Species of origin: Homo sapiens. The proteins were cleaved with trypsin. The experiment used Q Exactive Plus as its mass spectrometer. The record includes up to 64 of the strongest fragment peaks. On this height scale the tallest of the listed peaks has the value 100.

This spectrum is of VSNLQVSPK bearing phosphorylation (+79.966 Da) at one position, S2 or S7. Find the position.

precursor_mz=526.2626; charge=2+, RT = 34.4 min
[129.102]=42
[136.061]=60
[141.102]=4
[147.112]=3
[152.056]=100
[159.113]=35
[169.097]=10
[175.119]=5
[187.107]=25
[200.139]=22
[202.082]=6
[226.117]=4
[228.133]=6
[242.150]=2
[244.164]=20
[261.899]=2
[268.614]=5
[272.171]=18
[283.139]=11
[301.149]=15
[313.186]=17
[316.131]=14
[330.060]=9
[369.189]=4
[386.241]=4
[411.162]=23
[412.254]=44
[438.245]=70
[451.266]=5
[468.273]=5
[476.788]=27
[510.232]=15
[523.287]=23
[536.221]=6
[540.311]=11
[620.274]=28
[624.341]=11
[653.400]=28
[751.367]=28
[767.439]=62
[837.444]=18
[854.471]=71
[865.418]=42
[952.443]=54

It sits on S7: VSNLQVS[Phospho]PK. The fragment evidence, b2 at 187.107, y6 at 751.367 and y7 at 865.418, agrees with S7 but not with S2.

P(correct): 0.99
Peak labels: [(129.102, "y1-H2O"), (147.112, "y1"), (159.113, "a2"), (169.097, "b2-H2O"), (187.107, "b2"), (200.139, "internal NL-CO"), (202.082, "internal SN"), (228.133, "internal NL"), (242.150, "internal LQ"), (244.164, "y2"), (283.139, "b3-H2O"), (301.149, "b3"), (313.186, "y3-H3PO4"), (411.162, "y3"), (412.254, "y4-H3PO4"), (510.232, "y4"), (540.311, "y5-H3PO4"), (620.274, "y5-H2O"), (653.400, "y6-H3PO4"), (751.367, "y6"), (767.439, "y7-H3PO4"), (854.471, "y8-H3PO4"), (865.418, "y7"), (952.443, "y8")]